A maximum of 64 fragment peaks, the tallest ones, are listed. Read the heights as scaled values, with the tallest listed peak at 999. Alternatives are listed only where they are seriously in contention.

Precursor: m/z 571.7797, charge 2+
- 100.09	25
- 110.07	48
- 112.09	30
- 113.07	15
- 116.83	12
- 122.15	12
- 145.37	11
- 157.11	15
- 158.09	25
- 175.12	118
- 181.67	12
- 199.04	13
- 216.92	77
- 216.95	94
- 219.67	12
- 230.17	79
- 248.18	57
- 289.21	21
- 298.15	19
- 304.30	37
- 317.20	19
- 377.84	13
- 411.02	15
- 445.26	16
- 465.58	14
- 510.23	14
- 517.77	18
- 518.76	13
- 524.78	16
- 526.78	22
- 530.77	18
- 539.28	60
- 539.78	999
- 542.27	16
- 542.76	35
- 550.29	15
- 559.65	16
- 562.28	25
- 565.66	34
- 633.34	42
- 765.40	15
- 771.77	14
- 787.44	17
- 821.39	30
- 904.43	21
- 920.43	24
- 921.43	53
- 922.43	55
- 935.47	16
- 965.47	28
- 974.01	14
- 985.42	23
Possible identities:
* (tmt)-SQTSMGM(ox)R - leaning, 65%
* (tmt)-SQTSM(ox)GMR - doubtful, 20%
The doubt is over which residue is modified.
Precursor neutral mass: 1141.545 Da
Peak assignments for the first candidate:
175.12  y1
317.20  b1
445.26  b2
633.34  b4
821.39  b6
157.11  y1-H2O
158.09  y1-NH3
289.21  a1
539.78  p-CH4SO²⁺
112.09  imm. R-NH3
230.17  cleaved tag

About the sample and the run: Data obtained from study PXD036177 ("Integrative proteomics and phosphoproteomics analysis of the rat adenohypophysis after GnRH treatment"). The sample was obtained from Rattus norvegicus. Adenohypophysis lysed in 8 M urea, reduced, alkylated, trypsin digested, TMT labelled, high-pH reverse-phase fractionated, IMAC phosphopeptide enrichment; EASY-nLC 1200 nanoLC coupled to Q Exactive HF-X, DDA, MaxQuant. Conditions of this sample: material: adenohypophysis; multiplexed conditions: negative control and GnRH (gonadorelin) treated. The proteins were cleaved with trypsin. Which fragmentation method? HCD.